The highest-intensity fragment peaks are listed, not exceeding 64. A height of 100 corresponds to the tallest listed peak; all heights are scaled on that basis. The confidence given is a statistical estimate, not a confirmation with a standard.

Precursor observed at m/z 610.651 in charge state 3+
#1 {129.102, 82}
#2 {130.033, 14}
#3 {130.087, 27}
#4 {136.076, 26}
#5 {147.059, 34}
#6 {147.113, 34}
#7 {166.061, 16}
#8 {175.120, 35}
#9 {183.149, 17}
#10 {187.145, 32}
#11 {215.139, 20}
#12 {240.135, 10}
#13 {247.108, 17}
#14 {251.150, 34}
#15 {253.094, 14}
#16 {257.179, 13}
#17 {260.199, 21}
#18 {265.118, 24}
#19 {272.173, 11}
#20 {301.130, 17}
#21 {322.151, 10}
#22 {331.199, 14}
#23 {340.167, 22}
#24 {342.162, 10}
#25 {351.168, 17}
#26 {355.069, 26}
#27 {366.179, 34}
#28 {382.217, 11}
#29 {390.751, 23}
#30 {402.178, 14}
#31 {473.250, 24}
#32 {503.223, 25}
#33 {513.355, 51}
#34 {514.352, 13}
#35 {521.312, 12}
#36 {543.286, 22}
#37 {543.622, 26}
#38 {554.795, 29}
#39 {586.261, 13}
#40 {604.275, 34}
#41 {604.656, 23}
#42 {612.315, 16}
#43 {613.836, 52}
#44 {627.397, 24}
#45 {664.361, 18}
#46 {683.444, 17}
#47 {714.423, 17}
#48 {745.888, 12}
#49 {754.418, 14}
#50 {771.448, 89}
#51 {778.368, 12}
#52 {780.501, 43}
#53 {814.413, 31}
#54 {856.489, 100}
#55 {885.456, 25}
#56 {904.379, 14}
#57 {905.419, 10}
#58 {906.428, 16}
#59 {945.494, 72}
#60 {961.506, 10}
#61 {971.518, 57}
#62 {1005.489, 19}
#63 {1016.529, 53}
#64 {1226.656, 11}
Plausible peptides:
  TTHYTPLAC(+71.04)GSNPLKR	90%
Molecular formula: C79H128N24O24S | Backbone bonds with an ion: 12 of 15 | Organism: Homo sapiens | Order taken from the database: P13-K15
Peak annotations: 771.448 -> y7, 945.494 -> y8, 1016.529 -> y9, 613.836 -> y11²⁺, 513.355 -> y4, 175.120 -> y1, 604.275 -> b5, 814.413 -> b7, 136.076 -> imm. Y, 543.622 -> y14³⁺ M+1, 503.223 -> b4, 885.456 -> b8, 473.250 -> y8²⁺, 265.118 -> int YT, 627.397 -> y5, 604.656 -> precursor-H2O³⁺, 543.286 -> y14³⁺, 340.167 -> b3, 664.361 -> y12²⁺, 247.108 -> int YT-H2O, 301.130 -> int HY, 351.168 -> b6²⁺, 714.423 -> y6, 402.178 -> int THY, 754.418 -> y7-NH3, 257.179 -> y4²⁺, 586.261 -> b5-H2O, 745.888 -> y13²⁺, 1226.656 -> y11, 322.151 -> b3-H2O, 342.162 -> b6-H2O²⁺

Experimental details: Origin (species): Homo sapiens. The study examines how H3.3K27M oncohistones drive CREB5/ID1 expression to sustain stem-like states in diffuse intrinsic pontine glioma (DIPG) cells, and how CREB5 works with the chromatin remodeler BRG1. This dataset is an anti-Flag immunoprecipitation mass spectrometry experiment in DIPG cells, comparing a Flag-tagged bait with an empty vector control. Proteolysis was carried out with trypsin. Instrument: Q Exactive HF, HCD.